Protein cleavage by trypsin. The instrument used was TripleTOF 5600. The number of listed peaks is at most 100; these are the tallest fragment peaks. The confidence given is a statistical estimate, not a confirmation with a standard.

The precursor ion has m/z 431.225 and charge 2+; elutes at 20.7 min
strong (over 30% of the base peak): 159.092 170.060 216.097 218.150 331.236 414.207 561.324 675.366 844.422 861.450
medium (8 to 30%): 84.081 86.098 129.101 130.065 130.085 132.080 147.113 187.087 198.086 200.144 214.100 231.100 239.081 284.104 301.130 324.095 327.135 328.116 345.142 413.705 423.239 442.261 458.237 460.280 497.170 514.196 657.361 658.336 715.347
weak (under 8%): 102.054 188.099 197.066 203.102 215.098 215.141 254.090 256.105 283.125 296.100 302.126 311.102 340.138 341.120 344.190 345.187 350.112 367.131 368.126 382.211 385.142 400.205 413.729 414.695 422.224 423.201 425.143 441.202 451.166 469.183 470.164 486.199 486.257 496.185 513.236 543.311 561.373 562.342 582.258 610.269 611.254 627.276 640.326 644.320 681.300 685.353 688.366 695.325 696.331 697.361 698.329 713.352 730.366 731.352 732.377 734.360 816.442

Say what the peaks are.
84.081 is imm. K-NH3, 86.098 is imm. L/I, 102.054 is imm. E, 129.101 is y1-H2O, 130.085 is y1-NH3, 147.113 is y1, 159.092 is imm. W, 218.150 is y2, 283.125 is b2-H2O, 284.104 is b2-NH3, 301.130 is b2, 331.236 is y3, 345.142 is int. NTE, 422.224 is precursor-H2O++, 442.261 is y4-H2O, 460.280 is y4, 514.196 is b4-NH3, 543.311 is y5-H2O, 561.324 is y5, 627.276 is b5-NH3, 657.361 is y6-H2O, 658.336 is y6-NH3, 675.366 is y6, 715.347 is b6, 861.450 is precursor

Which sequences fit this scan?
WNTELAK
Certainty: 99%
Other contenders: n/a

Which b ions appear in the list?
b2 and b6.

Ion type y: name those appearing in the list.
y1, y2, y3, y4, y5 and y6.

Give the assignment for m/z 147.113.
Identity of m/z 147.113: y1 - the last residue (K), charge 1+.

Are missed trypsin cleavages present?
Missed cleavages: none.